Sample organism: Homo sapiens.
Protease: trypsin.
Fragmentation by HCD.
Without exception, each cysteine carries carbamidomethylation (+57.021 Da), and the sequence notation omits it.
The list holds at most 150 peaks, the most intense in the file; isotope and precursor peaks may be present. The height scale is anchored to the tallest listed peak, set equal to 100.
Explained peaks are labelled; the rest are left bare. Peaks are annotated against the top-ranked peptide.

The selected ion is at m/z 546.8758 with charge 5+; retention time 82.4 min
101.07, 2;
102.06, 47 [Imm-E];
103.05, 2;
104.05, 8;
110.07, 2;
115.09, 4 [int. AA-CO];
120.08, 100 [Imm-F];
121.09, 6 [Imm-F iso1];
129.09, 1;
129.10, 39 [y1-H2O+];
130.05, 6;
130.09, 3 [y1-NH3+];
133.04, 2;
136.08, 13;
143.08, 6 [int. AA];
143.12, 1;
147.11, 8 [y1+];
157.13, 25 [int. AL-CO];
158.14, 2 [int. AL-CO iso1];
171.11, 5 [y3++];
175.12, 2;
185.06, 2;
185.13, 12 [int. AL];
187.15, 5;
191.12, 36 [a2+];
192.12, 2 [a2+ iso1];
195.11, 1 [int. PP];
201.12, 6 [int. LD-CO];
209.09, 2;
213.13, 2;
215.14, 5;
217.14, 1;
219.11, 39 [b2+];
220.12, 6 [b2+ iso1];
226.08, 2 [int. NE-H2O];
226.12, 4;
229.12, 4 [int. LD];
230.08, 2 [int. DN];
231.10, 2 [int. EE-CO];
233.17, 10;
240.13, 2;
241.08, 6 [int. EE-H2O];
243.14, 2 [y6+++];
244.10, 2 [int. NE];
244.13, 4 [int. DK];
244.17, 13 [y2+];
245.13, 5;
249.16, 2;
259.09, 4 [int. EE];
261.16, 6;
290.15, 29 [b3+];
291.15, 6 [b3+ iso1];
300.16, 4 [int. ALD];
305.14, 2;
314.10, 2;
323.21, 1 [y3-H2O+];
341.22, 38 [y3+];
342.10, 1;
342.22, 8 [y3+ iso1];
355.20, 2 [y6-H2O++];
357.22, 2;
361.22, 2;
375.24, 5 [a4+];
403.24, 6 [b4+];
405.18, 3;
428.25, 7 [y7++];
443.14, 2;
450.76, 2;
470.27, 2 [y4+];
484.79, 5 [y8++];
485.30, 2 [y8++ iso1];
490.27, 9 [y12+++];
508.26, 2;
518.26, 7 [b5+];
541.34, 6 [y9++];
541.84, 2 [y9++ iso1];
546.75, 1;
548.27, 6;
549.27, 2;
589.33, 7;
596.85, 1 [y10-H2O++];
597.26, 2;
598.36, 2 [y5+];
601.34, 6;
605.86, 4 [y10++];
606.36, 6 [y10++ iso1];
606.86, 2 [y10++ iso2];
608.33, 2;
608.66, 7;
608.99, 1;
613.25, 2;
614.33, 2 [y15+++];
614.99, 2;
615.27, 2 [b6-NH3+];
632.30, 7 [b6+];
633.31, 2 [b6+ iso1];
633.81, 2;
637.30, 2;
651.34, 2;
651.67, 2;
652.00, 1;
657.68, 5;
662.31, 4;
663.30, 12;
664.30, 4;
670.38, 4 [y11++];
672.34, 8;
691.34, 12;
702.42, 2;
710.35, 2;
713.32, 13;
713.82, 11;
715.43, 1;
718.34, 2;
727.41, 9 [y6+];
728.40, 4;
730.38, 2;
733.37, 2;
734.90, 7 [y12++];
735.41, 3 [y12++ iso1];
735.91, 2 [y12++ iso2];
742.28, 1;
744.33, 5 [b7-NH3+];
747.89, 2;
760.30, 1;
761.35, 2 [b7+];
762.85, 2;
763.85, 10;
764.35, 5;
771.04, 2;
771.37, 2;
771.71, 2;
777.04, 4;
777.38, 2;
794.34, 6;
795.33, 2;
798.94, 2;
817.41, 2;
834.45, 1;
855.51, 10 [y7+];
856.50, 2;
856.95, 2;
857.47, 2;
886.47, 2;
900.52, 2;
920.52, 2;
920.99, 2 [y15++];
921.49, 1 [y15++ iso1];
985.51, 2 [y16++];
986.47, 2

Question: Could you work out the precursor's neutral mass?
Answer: Neutral mass = 5 × (m/z − 1.00728) = 2729.343 Da.

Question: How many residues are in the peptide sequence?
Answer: Peptide length = 23 residues.

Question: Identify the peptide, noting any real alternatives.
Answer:
1. FAALDNEEEDKEEEIIKEKEPPK (confident)

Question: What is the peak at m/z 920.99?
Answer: The identity of the m/z 920.99 peak is y15++: the last 15 residues (EDKEEEIIKEKEPPK), charge 2+.

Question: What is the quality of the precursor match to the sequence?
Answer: The theoretical m/z is 546.8729, which gives an error of +5.2 ppm.

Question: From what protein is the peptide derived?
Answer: ATP-binding cassette sub-family F member 1 (ABCF1, Q8NE71), residues 193 to 215.